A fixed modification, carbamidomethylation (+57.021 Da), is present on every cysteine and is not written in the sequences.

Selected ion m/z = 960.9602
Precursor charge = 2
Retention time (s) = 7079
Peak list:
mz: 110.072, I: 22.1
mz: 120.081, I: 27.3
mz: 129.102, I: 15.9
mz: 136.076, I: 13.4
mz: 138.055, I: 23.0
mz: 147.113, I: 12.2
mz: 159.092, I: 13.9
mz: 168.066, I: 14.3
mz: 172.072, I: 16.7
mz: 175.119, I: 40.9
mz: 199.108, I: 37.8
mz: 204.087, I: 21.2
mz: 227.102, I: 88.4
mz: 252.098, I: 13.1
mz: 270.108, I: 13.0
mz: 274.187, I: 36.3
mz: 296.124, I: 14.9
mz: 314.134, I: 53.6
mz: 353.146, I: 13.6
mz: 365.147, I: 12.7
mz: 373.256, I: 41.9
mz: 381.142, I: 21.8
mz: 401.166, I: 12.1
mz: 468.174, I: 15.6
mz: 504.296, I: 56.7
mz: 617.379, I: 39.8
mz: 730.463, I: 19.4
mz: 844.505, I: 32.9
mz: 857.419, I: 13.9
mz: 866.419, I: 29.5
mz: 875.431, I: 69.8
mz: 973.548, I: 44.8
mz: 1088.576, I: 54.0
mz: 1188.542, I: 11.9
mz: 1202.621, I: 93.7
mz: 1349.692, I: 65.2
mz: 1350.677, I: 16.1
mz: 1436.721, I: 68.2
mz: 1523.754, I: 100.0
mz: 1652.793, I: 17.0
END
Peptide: GNPESSFNDENLLMVVR
Est. probability: 99%
Modified residues: none
Elemental formula: C81H129N23O29S
Calculated mass: 1919.9047 Da
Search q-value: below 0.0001
Taxon: Mus musculus
Fragment annotation:
m/z 120.081: immonium F
m/z 172.072: b2
m/z 175.119: y1
m/z 199.108: int. PE-CO
m/z 227.102: int. PE
m/z 252.098: b3-NH3
m/z 274.187: y2
m/z 296.124: int. PES-H2O
m/z 314.134: int. PES
m/z 373.256: y3
m/z 381.142: b4-NH3
m/z 401.166: int. PESS
m/z 468.174: b5-NH3
m/z 504.296: y4
m/z 617.379: y5
m/z 730.463: y6
m/z 844.505: y7
m/z 866.419: y15-H2O++
m/z 875.431: y15++
m/z 973.548: y8
m/z 1088.576: y9
m/z 1202.621: y10
m/z 1349.692: y11
m/z 1436.721: y12
m/z 1523.754: y13
m/z 1652.793: y14

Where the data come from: The material is from Mus musculus. The digest was prepared with trypsin.